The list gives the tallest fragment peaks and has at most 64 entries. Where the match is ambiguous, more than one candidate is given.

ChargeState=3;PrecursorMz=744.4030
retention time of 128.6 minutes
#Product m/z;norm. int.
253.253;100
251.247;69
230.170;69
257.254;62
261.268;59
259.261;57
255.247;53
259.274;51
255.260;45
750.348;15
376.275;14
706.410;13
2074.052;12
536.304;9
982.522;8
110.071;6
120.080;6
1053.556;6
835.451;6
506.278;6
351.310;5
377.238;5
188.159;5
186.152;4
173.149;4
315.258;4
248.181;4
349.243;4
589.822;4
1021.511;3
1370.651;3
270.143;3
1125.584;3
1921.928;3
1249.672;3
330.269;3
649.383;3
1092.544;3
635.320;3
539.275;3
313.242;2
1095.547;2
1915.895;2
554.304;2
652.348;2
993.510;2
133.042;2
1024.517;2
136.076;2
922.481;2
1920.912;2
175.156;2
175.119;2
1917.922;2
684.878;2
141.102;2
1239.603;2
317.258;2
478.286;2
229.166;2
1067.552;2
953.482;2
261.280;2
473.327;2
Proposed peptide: (+229.16)-FEEDK(+229.16)AAFEGLC(+57.02)K(+229.16)
Certainty: probable, 90%
Modified residues: a TMT 6/10/11-plex tag on the N-terminus, a TMT 6/10/11-plex tag on K5, carbamidomethylation on C12 and a TMT 6/10/11-plex tag on K13
Theoretical neutral mass: 2230.1912 Da
Precursor error: -1.8 ppm
Explained intensity: 23%
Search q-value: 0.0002
Fragment ions: 120.080: Imm-F, 133.042: Imm-C(cam), 230.170: intact tag, 349.243: a1+, 376.275: y1+, 377.238: b1+, 478.286: a2+, 506.278: b2+, 536.304: y2+, 554.304: b5++, 589.822: b6++, 635.320: b3+, 649.383: y3+, 706.410: y4+, 750.348: b4+, 835.451: y5+, 982.522: y6+, 1053.556: y7+, 1249.672: b7+

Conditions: Derived from Mytilus galloprovincialis. The study tests how two cryoprotectants, dimethyl sulfoxide and ethylene glycol, affect Mediterranean mussel oocytes, either alone with flash freezing or followed by monitored slow freezing, against seawater controls. Oocytes from four females were split into five treatments. The 20 samples were TMT-labelled and pooled, so each run holds a mix of conditions. Sample details: material: oocytes; multiplexed conditions: seawater control, DMSO 1.5 M, ethylene glycol 1.5 M, each cryoprotectant with flash freezing or monitored slow freezing; fraction: 5. Enzyme: trypsin. Measured on LTQ Orbitrap Elite.